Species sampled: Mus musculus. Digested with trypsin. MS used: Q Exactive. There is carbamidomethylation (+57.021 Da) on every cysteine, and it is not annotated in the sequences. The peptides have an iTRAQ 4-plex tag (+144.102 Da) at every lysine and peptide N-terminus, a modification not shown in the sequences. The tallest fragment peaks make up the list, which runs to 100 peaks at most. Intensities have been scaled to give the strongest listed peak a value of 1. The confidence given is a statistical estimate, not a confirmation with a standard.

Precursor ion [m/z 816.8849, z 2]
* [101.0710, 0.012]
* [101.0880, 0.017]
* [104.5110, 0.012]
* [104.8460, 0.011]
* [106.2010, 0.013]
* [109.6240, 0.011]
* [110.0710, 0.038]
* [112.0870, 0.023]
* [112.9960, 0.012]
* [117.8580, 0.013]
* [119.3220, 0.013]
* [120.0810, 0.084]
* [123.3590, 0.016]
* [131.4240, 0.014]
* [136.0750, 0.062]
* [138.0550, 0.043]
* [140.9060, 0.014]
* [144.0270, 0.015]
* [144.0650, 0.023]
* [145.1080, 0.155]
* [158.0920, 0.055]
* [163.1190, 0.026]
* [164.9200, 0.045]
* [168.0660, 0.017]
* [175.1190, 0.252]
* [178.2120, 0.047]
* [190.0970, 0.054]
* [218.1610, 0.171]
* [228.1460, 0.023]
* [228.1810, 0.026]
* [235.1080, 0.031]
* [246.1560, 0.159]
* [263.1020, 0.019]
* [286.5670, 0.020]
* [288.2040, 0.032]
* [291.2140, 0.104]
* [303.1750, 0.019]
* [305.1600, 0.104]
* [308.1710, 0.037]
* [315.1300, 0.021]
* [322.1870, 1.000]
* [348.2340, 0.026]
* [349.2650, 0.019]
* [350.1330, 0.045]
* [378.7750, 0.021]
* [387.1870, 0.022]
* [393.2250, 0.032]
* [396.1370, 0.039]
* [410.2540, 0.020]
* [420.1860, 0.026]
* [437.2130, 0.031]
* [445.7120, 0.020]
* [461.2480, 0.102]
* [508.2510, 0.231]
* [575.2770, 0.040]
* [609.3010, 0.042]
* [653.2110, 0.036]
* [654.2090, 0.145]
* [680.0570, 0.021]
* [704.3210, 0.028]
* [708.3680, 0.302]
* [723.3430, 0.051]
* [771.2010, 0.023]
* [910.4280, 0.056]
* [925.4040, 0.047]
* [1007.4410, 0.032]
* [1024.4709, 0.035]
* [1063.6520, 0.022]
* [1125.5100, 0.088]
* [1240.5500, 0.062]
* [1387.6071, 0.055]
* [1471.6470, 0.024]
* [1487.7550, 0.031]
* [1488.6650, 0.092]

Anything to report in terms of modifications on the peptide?
No, nothing to report.

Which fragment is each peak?
175.1190 y1, 322.1870 y2, 437.2130 y3, 708.3680 y6, 910.4280 y8, 1024.4709 y9, 1125.5100 y10, 1240.5500 y11, 1387.6071 y12, 246.1560 b1, 393.2250 b2, 508.2510 b3, 609.3010 b4, 723.3430 b5, 925.4040 b7, 158.0920 y1-NH3, 305.1600 y2-NH3, 420.1860 y3-NH3, 1007.4410 y9-NH3, 218.1610 a1, 235.1080 int(FD-CO), 263.1020 int(FD), 387.1870 int(DGTI), 112.0870 imm(R-NH3), 120.0810 imm(F), 145.1080 tag ion

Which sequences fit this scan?
TFDTNSDGTIDFR, very strong

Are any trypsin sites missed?
Zero.

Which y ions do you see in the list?
y1, y2, y3, y6, y8, y9, y10, y11 and y12.

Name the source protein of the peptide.
Neuron-specific calcium-binding protein hippocalcin (Hpca, P84075), residues 71 to 83 (other genes whose proteins hold it: 1).

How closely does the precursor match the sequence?
Calculated m/z 816.8847 implies an error of +0.2 ppm.